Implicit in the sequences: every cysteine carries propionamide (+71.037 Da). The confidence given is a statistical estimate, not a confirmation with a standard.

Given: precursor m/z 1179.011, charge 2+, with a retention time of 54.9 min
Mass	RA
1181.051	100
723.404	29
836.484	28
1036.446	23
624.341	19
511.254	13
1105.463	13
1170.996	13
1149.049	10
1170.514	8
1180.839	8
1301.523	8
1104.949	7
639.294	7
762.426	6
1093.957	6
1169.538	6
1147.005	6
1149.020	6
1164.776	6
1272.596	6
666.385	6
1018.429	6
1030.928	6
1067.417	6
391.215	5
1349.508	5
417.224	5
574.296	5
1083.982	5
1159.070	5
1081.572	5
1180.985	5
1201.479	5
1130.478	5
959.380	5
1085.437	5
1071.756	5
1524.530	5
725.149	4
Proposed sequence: IGDPQLVICM[Oxidation]DCSADTM[Oxidation]TNR (prob. 0.90)
Modifications: oxidation on M10 and oxidation on M17
Calculated monoisotopic mass: 2356.0167 Da
Explained intensity: 35%
Backbone bonds with an ion: 7 of 19
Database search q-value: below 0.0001
Source protein: Adenylate kinase isoenzyme 5 (AK5, Q9Y6K8)
Position in protein: 477-496
Organism: Homo sapiens
Precursor neutral mass: 2356.007 Da
Stretches of unproven order: I1-G2, P4-Q5, C9-D11, C12-R20
Fragment matches:
| m/z | ion |
|---|---|
| 1085.44 | y9 |
| 1036.45 | y17++ |
| 1093.96 | y18++ |
| 511.25 | b5 |
| 624.34 | b6 |
| 723.40 | b7 |
| 836.48 | b8 |
| 1272.60 | b11 |
| 574.30 | y5-CH4SO |
| 1067.42 | y9-H2O |
| 1170.51 | p-NH3++ |

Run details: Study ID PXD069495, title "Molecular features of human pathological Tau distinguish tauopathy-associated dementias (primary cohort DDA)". Taxonomy: Homo sapiens. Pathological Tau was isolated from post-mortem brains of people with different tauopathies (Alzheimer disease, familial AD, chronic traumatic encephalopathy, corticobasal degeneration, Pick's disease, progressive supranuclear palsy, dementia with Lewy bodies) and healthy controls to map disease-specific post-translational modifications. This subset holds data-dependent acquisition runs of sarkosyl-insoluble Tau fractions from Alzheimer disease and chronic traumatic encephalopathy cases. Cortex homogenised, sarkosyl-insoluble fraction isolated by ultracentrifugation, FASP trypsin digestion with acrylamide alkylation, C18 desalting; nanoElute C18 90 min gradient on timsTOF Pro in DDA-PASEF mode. Sample details: material: cerebral cortex; clinical group: chronic traumatic encephalopathy; extract: sarkosyl-insoluble fraction. Proteolysis was carried out with trypsin. Instrument for these spectra: timsTOF Pro.